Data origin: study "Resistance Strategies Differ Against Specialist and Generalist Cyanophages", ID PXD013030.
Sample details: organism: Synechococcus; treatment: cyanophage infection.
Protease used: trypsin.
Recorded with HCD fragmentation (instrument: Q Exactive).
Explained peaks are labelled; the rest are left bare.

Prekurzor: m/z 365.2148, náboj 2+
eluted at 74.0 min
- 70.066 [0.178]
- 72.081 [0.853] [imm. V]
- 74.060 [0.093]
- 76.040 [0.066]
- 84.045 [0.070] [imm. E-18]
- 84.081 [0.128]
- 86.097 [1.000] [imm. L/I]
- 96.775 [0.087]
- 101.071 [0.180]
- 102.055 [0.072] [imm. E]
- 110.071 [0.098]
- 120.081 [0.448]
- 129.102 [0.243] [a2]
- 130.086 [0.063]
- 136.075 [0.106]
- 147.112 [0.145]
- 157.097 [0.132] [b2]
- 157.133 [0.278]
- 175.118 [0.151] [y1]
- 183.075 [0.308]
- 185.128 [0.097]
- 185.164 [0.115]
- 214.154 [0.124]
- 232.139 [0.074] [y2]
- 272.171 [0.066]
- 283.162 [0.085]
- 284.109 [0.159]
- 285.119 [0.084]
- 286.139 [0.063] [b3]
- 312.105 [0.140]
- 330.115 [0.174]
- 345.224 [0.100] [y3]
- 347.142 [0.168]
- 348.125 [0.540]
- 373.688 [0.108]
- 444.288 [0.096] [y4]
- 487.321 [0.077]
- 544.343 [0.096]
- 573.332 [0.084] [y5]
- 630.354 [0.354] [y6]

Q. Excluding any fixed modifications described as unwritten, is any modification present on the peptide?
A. The answer is no.

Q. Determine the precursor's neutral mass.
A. 728.415 Da; that is (m/z − 1.00728) times 2.

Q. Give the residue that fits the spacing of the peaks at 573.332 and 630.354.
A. A difference of 57.022 is observed; it matches glycine (G), residue mass 57.021.

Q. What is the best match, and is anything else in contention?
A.
  VGEVLGR | confident

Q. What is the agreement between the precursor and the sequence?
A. -4.2 ppm, based on a calculated m/z of 365.2163.

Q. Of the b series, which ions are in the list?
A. b2 and b3.